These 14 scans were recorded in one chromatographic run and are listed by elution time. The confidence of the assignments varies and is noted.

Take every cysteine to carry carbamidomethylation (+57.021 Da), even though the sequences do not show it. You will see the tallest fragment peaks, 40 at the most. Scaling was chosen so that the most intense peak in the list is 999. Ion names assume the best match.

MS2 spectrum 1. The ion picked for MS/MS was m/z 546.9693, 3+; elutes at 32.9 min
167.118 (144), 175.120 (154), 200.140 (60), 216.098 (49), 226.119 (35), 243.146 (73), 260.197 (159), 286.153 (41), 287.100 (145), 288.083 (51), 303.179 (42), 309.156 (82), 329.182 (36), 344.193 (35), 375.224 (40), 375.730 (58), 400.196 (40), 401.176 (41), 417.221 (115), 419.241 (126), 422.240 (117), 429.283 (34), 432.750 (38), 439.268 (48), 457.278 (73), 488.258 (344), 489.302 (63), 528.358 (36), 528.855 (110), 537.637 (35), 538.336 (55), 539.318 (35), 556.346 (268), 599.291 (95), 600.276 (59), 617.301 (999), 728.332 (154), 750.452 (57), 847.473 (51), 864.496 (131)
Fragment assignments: y1 +R at 175.12, y2 +Q at 303.18, y3 +N at 417.22, y4 +A at 488.26, y5 +E at 617.30, y5²⁺ at 309.16, y6 +E[-18.0106] at 728.33, b2 +KN at 243.15, b3 +T at 344.19, b4 +I at 457.28, b5 +V at 556.35, y2-NH3 at 286.15, y3-NH3 at 400.20, y5-H2O at 599.29, y5-NH3 at 600.28, b2-NH3 at 226.12, b4-H2O at 439.27, b5-H2O at 538.34, b5-NH3 at 539.32, a4 at 429.28, int NT at 216.10, int NTI at 329.18
Hits:
1. KNTIVKNLE[-18.0106]EANQR	85%
2. something else	15%
Precursor error: +0.7 ppm
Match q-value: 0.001
From protein: ATP synthase subunit b, chloroplastic (atpF, Q8HTL5)
Residues: 53-66
Species: Chlamydomonas reinhardtii
Order not shown by the fragments: K1-N2, K6-L8

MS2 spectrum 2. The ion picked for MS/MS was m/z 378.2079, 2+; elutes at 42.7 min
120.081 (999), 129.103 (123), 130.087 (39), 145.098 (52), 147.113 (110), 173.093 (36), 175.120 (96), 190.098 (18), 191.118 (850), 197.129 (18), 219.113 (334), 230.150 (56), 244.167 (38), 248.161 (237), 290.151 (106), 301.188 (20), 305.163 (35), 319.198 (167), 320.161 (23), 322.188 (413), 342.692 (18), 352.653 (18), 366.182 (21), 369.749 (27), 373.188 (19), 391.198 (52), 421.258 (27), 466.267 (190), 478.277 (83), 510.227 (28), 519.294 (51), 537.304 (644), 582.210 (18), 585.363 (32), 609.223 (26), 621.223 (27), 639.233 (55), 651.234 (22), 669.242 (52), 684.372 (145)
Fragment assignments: y1 +K at 147.11, y2 +T at 248.16, y3 +A at 319.20, y4 +F at 466.27, y5 +A at 537.30, y6 +F at 684.37, y6²⁺ at 342.69, b2 +AF at 219.11, b3 +A at 290.15, y1-H2O at 129.10, y1-NH3 at 130.09, y2-H2O at 230.15, y3-H2O at 301.19, y5-H2O at 519.29, a2 at 191.12, int AT-CO at 145.10, int AT at 173.09, int FAT at 320.16, int FAF at 366.18, int AFAT at 391.20, Imm-F at 120.08
Hits:
1. AFAFATK	99%
Precursor error: -0.2 ppm
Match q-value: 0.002
Order not shown by the fragments: none

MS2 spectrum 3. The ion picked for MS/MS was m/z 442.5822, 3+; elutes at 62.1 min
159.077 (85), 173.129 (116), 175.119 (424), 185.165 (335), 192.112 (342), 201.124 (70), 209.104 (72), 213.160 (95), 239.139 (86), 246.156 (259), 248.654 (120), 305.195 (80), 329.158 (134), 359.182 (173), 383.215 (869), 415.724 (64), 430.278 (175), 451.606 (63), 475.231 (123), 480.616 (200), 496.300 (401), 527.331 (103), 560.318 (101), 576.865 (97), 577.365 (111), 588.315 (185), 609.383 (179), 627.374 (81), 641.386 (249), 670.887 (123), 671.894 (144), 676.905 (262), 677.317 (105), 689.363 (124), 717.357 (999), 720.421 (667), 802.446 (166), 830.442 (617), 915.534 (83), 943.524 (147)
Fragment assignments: y1 +R at 175.12, y2 +A at 246.16, y3 +H at 383.22, y3²⁺ at 192.11, y4 +I at 496.30, y4²⁺ at 248.65, y5 +L at 609.38, y5²⁺ at 305.20, b3 +[+26.0157]-YRE at 475.23, b4 +L at 588.32, b5 +E at 717.36, b5²⁺ at 359.18, b6 +L at 830.44, b6²⁺ at 415.72, b7 +I at 943.52, y6-H2O at 720.42, y9-NH3²⁺ at 560.32, b2-NH3 at 329.16, a5 at 689.36, a6 at 802.45, a7 at 915.53, int HA at 209.10
Hits:
1. [+26.0157]-YRELELIHAR	85%
2. something else	15%
Precursor error: -0.3 ppm
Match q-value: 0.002
Order not shown by the fragments: Y1-E3

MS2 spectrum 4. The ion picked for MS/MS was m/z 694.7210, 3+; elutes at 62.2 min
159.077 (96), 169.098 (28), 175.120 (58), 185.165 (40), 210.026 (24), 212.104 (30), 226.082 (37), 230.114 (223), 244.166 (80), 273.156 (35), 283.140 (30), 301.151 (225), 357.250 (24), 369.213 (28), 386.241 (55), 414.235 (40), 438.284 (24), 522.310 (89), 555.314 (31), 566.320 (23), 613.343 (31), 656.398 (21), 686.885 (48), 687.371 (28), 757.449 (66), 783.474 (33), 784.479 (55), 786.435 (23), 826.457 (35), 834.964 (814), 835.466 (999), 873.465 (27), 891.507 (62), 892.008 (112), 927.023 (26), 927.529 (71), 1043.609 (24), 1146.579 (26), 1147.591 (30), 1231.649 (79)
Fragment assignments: y1 +R at 175.12, y11 at 1231.65, y14²⁺ +AIR at 786.44, y15²⁺ +P at 834.96, y16²⁺ +I at 891.51, y17²⁺ +A at 927.02, b2 +TG at 159.08, b3 +A at 230.11, b4 +A at 301.15, b5 +I at 414.24, y15-NH3²⁺ at 826.46, b3-H2O at 212.10, b4-H2O at 283.14, a4 at 273.16, a5 at 386.24, int PA at 169.10, int PAIR at 438.28, y15²⁺+i at 835.47, y16²⁺+i at 892.01
Hits:
1. TGAAIPAIRPGKQTAE[-18.0106]YVTR	20%
2. TGAAIPAIRPGKQTAEYVT[-18.0106]R	10%
3. TGAAIPAIRPGKQT[-18.0106]AEYVTR	5%
4. something else	65%

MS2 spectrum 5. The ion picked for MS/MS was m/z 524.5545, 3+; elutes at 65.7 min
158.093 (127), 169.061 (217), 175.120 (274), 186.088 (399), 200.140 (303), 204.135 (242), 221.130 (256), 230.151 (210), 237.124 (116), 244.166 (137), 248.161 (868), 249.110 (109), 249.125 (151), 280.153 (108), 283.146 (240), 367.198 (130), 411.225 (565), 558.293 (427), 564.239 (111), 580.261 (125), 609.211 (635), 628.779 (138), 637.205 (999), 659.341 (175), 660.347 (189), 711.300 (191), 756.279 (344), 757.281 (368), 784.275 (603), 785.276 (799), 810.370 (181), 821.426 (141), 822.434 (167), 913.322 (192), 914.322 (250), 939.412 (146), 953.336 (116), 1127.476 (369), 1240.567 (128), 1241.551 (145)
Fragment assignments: y2 +TK at 248.16, y3 +Y at 411.23, y4 +F at 558.29, y5 +T at 659.34, b6 at 637.21, b7 +F at 784.28, b8 +E at 913.32, y2-H2O at 230.15, a6 at 609.21, a7 at 756.28
Hits:
1. AAEDPEFETFYTK with an aluminium ion in place of three protons (+23.958 Da); the site is not settled	90%
From protein: Photosystem II D2 protein (psbD, P06007)
Residues: 305-317
Species: Chlamydomonas reinhardtii

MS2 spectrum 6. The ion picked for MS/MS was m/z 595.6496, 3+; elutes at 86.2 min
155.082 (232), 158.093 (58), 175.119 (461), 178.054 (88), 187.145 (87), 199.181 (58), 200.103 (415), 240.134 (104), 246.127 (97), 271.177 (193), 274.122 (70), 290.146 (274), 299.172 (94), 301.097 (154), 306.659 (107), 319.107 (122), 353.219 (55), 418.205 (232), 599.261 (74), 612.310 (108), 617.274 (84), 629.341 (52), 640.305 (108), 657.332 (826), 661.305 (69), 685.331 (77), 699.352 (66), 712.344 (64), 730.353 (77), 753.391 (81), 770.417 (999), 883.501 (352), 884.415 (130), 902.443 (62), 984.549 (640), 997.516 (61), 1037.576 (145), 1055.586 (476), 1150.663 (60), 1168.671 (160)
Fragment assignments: no ion series assigned
Hits: no peptide assigned

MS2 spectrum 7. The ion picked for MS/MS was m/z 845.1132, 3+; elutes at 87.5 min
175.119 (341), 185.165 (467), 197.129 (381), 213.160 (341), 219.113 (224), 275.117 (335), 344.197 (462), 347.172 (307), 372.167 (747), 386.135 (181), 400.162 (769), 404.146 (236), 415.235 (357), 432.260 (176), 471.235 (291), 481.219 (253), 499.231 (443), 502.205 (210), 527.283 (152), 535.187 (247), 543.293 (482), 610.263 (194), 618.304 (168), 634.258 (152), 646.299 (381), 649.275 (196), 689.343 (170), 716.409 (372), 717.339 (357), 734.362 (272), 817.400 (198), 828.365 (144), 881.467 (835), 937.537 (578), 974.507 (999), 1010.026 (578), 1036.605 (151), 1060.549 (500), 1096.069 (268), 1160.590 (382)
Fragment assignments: y1 +R at 175.12, y13²⁺ at 716.41, y17²⁺ at 881.47, y18²⁺ +W at 974.51, y19²⁺ +A at 1010.03, y20²⁺ +T at 1060.55, y21²⁺ +A at 1096.07, y22²⁺ +E at 1160.59, b2 +LV at 213.16, a2 at 185.17
Hits:
1. LVEATAWAGSDVTSASGRPFQLLR with an M+1 precursor	90%
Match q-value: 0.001
From protein: Peptidase M20 dimerisation domain-containing protein (CHLRE_12g508500v5, A8IKB4)
Residues: 410-433
Species: Chlamydomonas reinhardtii
Order not shown by the fragments: L1-V2, A8-D11, V12-L23

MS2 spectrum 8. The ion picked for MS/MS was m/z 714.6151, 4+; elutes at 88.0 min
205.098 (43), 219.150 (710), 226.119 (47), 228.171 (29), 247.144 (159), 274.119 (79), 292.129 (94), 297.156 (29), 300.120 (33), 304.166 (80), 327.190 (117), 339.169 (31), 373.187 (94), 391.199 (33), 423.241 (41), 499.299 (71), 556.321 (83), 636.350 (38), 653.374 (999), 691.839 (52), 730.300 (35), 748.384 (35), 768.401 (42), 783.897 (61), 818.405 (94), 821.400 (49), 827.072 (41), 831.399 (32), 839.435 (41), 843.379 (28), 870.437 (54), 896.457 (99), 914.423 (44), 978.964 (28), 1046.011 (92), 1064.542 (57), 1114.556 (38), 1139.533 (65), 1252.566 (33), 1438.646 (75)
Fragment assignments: no ion series assigned
Hits: no peptide assigned

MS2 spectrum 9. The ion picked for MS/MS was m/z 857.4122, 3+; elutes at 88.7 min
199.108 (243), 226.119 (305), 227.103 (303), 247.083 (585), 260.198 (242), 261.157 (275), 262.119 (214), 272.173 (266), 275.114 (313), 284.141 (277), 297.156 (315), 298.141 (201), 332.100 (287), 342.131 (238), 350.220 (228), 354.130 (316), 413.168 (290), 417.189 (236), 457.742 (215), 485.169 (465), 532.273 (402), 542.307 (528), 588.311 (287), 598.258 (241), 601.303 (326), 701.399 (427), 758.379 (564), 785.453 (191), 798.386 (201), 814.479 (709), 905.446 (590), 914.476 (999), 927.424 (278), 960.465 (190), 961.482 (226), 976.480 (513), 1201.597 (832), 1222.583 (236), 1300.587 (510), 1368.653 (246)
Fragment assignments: y6 at 542.31, y8 +SE at 758.38, y9 +F at 905.45, y10 +A at 976.48, y12 +PQ at 1201.60, y12²⁺ at 601.30, b3 +VLH at 350.22, b9 at 960.47, b12 +FNF at 1368.65, int PGA at 226.12, int PQA at 297.16
Hits:
1. VLHFTSM[+15.9949]AGFNFPQAFSEPGAAAR with an M+1 precursor	65%
2. VLHFTSM[+15.9949]AGFN[+0.9840]FPQAFSEPGAAAR	25%
From protein: Nucleotide-diphospho-sugar transferase domain-containing protein (CHLRE_14g629000v5, A8IUY7)
Residues: 630-653
Species: Chlamydomonas reinhardtii

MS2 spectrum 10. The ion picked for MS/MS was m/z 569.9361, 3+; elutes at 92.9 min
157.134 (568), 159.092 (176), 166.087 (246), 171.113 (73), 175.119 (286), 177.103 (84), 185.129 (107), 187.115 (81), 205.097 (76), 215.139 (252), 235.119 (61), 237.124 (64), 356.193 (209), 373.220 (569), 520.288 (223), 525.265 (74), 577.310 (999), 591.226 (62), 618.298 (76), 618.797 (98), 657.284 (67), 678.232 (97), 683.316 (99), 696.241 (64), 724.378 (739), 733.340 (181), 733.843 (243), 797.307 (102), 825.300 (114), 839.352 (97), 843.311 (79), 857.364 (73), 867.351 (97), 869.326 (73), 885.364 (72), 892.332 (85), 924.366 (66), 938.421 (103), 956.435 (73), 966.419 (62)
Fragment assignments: y1 +R at 175.12, y3 +PT at 373.22, y3²⁺ at 187.12, y4 +F at 520.29, y5 +G at 577.31, y6 +F at 724.38, y11²⁺ at 618.30, y13²⁺ +TE at 733.34, b8 at 885.36, y3-NH3 at 356.19, b8-H2O at 867.35, b9-H2O at 966.42, a2 at 215.14, a8 at 857.36, int GF-CO at 177.10, int GF at 205.10, y11²⁺+i at 618.80, y13²⁺+i at 733.84
Hits:
1. ELTEADGFVFGFPTR + a sodium ion in place of a proton (+21.982 Da) (site open)	90%

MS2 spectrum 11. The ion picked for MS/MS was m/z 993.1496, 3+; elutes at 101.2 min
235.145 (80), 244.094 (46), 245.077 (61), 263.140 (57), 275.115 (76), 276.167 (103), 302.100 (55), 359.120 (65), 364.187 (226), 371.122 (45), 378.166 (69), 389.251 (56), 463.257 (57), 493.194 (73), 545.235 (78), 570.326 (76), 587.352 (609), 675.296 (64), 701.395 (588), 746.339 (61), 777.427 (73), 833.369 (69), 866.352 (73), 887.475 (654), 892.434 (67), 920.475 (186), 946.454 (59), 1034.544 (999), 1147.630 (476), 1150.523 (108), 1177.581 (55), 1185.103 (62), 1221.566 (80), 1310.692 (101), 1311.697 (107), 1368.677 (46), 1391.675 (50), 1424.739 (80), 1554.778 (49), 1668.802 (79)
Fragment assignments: y2 +TR at 276.17, y3 +L at 389.25, y5 +PT at 587.35, y6 +N at 701.40, y7 +W at 887.48, y8 +F at 1034.54, y9 +I at 1147.63, y10 +Y at 1310.69, y11 +N at 1424.74, y13 +DE at 1668.80, b3 +SIY at 364.19, b4 +V at 463.26, y5-NH3 at 570.33, b6-H2O at 675.30, b7-H2O at 746.34, b8-H2O at 833.37, b9-H2O at 946.45, int YV-CO at 235.15, int EN at 244.09, int DE at 245.08, int YV at 263.14, int DDA at 302.10, int DEN at 359.12, int YVD at 378.17, int YVDD at 493.19, y10+i at 1311.70
Hits:
1. SIYVDDASLGTSVDENYIFWNPTLTR with an M+1 precursor	90%
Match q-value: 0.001
From protein: Pherophorin domain-containing protein (CHLRE_12g507800v5, A0A2K3D2S3)
Residues: 118-143
Species: Chlamydomonas reinhardtii
Order not shown by the fragments: S1-Y3, D5-V13, D14-E15, P22-T23, T25-R26

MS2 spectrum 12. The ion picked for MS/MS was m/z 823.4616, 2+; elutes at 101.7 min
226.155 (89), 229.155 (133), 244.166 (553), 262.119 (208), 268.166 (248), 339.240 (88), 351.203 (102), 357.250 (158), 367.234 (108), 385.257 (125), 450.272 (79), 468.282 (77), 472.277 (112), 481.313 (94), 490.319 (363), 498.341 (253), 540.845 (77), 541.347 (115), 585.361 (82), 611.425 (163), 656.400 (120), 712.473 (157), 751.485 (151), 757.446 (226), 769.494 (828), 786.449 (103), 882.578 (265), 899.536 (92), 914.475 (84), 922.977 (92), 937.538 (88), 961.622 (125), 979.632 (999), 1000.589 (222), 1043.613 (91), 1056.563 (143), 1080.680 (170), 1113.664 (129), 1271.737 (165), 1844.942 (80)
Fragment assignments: y7 at 786.45, y8 +I at 899.54, y8²⁺ at 450.27, y9 +T at 1000.59, y10 +I at 1113.66, y12 +GT at 1271.74, b2 +FN at 262.12
Hits:
1. FNLGTITINDVILGR	85%
2. something else	15%
Precursor error: -6.8 ppm
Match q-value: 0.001
From protein: PH domain-containing protein (CHLRE_16g653700v5, A0A2K3CT15)
Residues: 994-1008
Species: Chlamydomonas reinhardtii
Order not shown by the fragments: F1-N2, G4-T5, N9-R15

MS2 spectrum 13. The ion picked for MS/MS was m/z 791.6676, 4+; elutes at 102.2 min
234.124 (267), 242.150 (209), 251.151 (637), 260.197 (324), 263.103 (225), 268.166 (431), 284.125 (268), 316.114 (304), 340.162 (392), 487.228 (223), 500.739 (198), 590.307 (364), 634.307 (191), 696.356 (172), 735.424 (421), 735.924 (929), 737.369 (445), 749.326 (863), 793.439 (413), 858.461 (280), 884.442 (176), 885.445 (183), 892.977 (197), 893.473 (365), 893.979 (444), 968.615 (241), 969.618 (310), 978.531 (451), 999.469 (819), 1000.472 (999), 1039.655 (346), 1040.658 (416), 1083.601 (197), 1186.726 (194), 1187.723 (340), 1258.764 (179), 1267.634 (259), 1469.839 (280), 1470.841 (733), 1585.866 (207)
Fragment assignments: y2 +IK at 260.20, y8 at 968.62, y9 +A at 1039.66, y10 +F at 1186.73, y13 +PDA at 1469.84, y13²⁺ at 735.42, y16²⁺ +AED at 892.98, b2 +LH at 251.15, b6 at 590.31, b7 +F at 737.37, b8 +F at 884.44, b9 +D at 999.47, int GLA at 242.15, int PLG at 268.17, int PDA at 284.13, int AED at 316.11, int PGGQ at 340.16, int PGGQF at 487.23, b8+i at 885.45, y16²⁺+i at 893.47, y16²⁺+2i at 893.98, b9+i at 1000.47, y9+i at 1040.66
Hits:
1. LHPGGQFFDPLGLAEDPDAFAE[-18.0106]LKVKEIK	20%
2. LHPGGQFFDPLGLAEDPDAFAELKVKE[-18.0106]IK	20%
3. something else	60%

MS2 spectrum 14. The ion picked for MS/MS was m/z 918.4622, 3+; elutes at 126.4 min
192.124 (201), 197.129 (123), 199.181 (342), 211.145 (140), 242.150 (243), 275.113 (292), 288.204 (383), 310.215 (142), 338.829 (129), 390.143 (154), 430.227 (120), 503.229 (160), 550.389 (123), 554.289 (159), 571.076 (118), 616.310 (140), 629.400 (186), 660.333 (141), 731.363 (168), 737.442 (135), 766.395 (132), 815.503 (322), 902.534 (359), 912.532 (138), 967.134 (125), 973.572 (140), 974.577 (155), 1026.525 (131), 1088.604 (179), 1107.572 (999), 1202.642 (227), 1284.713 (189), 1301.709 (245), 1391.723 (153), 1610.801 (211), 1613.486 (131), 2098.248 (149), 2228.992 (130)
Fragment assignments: y2 +IR at 288.20, y5 +LID at 629.40, y7 +SV at 815.50, y8 +S at 902.53, y9 +A at 973.57, y10 +D at 1088.60, y11 +N at 1202.64, y12 +V at 1301.71, int AVA at 242.15, y9+i at 974.58
Hits:
1. GYAGDMTSAVALDTVVNDASSVLIDIR	90%
Precursor error: +2.1 ppm
Order not shown by the fragments: G1-V15, S21-V22, L23-D25, I26-R27

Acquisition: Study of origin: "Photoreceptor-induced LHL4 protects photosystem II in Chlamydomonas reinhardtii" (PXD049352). The sample comes from Chlamydomonas reinhardtii. The study examines how the LHC-like protein LHL4, induced by UV-B and blue light photoreceptor signalling in Chlamydomonas reinhardtii, protects photosystem II under light stress. Crosslinking mass spectrometry was applied to LHL4-containing blue native gel bands from thylakoids to map its interaction with monomeric photosystem II core complexes. Enzyme used for proteolysis: trypsin. The instrument was Orbitrap Exploris 480.